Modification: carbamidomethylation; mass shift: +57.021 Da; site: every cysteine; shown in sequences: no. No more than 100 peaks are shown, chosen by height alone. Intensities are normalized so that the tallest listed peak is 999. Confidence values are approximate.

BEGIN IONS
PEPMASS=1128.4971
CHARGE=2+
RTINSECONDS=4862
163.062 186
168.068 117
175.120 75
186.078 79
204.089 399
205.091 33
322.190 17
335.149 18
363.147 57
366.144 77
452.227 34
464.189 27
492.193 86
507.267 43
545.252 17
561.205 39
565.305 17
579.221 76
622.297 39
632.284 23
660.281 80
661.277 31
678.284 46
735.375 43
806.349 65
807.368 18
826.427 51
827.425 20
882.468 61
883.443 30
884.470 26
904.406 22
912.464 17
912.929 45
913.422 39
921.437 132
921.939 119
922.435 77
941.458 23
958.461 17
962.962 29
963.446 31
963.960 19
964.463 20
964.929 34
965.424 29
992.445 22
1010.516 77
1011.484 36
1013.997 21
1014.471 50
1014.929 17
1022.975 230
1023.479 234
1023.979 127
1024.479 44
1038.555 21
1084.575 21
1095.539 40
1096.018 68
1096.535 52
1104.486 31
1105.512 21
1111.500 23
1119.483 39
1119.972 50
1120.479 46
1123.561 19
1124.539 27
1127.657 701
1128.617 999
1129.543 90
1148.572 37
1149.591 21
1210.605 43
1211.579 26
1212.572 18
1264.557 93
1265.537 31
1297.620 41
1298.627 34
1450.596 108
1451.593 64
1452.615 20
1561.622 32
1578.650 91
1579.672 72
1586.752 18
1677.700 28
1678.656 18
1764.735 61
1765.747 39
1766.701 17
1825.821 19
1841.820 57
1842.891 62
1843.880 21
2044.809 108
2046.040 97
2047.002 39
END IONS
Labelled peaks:
* 175.120 = y_1 +R
* 452.227 = y_3 +NY
* 565.305 = y_4 +I
* 826.427 = y_6 +NF
* 941.458 = y_7 +D
* 1264.557 = y_9 +CY
* 1450.596 = y_10 +W
* 1578.650 = y_11 +Q
* 363.147 = b_3 +(pyro)-QNH
* 492.193 = b_4 +E
* 579.221 = b_5 +S
* 678.284 = b_6 +V
* 806.349 = b_7 +Q
* 992.445 = b_8 +W
* 1561.622 = y_11-NH3
* 561.205 = b_5-H2O
* 660.281 = b_6-H2O
* 335.149 = a_3
* 464.189 = a_4
* 1119.483 = precursor-H2O 2+
* 827.425 = y_6 13C
* 1451.593 = y_10 13C
Best match: (pyro)-QNHESVQWCYDNFINYR [high]
Mods: cyclisation to pyroglutamate on the N-terminus
Elemental formula: C100H134N28O31S
Error: +13.6 ppm
Share of listed intensity explained: 17%
Cleavages seen: 11 of 16
Source protein: ATP-dependent RNA helicase DHX15 (DHX15, O43143)
Residues: 636-652
Organism: Homo sapiens
Observed mass: 2254.980 Da

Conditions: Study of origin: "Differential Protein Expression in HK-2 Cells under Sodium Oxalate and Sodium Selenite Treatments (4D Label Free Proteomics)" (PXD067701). Source species: Homo sapiens. Conditions of this sample: strain: HK-2; material: cells. The digest was prepared with trypsin. Fragment spectra were generated by HCD and measured on Q Exactive.